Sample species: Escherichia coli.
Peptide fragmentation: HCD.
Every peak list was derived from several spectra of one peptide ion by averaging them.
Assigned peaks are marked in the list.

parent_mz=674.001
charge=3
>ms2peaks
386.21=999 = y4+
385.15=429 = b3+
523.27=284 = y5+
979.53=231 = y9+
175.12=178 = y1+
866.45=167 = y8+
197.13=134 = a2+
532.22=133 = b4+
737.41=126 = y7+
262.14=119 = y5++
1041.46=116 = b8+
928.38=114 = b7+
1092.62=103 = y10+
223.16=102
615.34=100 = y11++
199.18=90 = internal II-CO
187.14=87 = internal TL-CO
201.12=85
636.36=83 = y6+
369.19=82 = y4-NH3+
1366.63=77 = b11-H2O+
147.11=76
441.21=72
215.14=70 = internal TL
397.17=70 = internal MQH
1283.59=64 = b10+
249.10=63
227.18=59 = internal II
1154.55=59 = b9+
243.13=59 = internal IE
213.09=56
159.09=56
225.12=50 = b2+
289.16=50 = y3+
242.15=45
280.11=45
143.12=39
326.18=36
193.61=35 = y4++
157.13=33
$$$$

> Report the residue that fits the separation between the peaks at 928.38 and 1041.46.
The gap equals 113.08 and corresponds to leucine or isoleucine (L/I), which has a residue mass of 113.08.

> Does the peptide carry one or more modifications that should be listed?
Reportable modification: yes; cyclisation to pyroglutamate on Q1 and carbamidomethylation on C3.

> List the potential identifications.
1. Q(-17.03)LC(+57.02)FMQHIIETLHPGGR (confident, 99%)

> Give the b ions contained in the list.
b2, b3, b4, b7, b8, b9 and b10.